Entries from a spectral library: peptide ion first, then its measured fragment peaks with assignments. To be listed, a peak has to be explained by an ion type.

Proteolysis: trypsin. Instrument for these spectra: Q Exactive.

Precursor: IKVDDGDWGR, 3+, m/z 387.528
159.091 [100] immonium W
418.219 [92] y3
232.140 [86] y2
175.119 [46] y1
401.192 [37] y3-NH3
158.093 [22] y1-NH3
242.186 [14] b2
590.269 [14] y5
533.247 [13] y4
ID confidence: 99%

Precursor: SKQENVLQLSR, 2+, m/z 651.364
1086.578 [100] y9
958.524 [93] y8
829.483 [87] y7
216.134 [45] b2
175.119 [36] y1
616.383 [24] y5
375.234 [19] y3
214.119 [17] internal NV
503.290 [11] y4
199.108 [11] b2-NH3
344.190 [9] b3
ID confidence: 99%

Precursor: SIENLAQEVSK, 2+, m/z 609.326
173.129 [100] a2
329.147 [25] internal AQE
201.124 [24] b2
661.354 [22] y6
234.145 [14] y2
357.178 [9] internal IEN
147.113 [9] y1
462.255 [9] y4
1017.521 [9] y9
102.056 [8] immonium E
333.214 [7] y3
ID confidence: 99%

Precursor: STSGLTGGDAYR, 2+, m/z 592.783
739.339 [100] y7
638.290 [57] y6
409.220 [43] y3
996.479 [42] y10
171.077 [29] b2-H2O
909.442 [26] y9
175.120 [24] y1
189.087 [18] b2
161.093 [18] a2
136.076 [18] immonium Y
315.131 [15] b4-H2O
581.271 [10] y5
321.156 [9] y2-NH3
258.110 [9] b3-H2O
852.417 [8] y8
158.092 [7] y1-NH3
145.061 [5] internal SG
215.139 [5] internal LT
ID confidence: 99%